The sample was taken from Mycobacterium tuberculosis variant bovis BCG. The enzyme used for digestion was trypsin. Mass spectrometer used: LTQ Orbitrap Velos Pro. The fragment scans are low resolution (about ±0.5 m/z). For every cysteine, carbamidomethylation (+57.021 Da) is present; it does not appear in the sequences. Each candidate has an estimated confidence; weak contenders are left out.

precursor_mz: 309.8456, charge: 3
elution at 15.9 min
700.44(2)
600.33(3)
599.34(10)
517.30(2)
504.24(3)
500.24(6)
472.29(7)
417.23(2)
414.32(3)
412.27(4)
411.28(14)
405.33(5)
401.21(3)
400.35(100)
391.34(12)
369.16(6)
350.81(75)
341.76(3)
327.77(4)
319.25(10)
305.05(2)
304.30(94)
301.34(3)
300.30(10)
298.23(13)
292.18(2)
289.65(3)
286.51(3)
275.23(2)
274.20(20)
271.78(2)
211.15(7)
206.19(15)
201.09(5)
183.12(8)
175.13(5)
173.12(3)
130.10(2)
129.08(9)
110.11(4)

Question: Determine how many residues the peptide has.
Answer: 8 residues.

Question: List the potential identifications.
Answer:
  KVTGMHVR (near certain)

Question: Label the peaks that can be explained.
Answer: y_1 (175.13) | y_2 (274.20) | y_3 (411.28) | y_3^2+ (206.19) | y_4^2+ (271.78) | y_5 (599.34) | y_5^2+ (300.30) | y_6 (700.44) | y_6^2+ (350.81) | y_7^2+ (400.35) | b_5 (517.30) | b_6^2+ (327.77) | y_7-H2O^2+ (391.34) | b_2-NH3 (211.15) | precursor-H2O^3+ (304.30) | imm(H) (110.11) | y_3 13C (412.27) | y_5 13C (600.33)